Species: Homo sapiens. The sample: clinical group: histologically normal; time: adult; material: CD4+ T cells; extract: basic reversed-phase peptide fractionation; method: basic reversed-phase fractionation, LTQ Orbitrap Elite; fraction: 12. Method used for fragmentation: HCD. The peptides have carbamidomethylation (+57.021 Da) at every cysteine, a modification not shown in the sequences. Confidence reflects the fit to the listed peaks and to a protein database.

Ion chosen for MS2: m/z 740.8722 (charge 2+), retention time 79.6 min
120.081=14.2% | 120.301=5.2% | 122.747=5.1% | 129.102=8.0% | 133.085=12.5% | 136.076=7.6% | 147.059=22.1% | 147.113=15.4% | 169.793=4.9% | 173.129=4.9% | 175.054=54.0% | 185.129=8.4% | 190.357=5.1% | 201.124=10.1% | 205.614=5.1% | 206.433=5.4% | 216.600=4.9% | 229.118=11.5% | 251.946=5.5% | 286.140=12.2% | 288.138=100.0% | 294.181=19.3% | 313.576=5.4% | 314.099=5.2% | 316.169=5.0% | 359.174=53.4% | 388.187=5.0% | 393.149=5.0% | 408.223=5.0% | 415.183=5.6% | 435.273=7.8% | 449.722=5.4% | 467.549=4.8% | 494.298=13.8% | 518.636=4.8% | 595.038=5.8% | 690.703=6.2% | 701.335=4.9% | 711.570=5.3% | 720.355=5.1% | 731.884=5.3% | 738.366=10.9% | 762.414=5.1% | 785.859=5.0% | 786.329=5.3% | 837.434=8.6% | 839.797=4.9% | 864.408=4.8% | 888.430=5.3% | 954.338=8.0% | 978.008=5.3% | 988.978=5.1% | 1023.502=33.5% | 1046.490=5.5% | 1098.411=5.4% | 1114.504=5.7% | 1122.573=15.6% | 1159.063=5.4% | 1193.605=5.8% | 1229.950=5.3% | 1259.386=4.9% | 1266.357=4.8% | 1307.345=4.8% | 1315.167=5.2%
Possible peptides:
1. [Carbamyl]-MLAVGEVEDSIFK: 99%
PTMs: carbamylation on the N-terminus
Cleavages seen: 9 of 12
Species: Homo sapiens
Observed mass: 1479.730 Da
Residues the ladder does not order: G5-E6, E8-D9, S10-I11
Marked peaks: 120.081 imm F; 129.102 y1-H2O; 147.059 a1; 147.113 y1; 173.129 SI-CO internal; 175.054 b1; 185.129 LA internal; 201.124 SI internal; 229.118 EV internal; 286.140 VGE internal; 288.138 b2; 294.181 y2; 359.174 b3; 415.183 GEVE internal; 494.298 y4; 720.355 y6-H2O; 738.366 y6; 837.434 y7; 1023.502 y9; 1122.573 y10; 1193.605 y11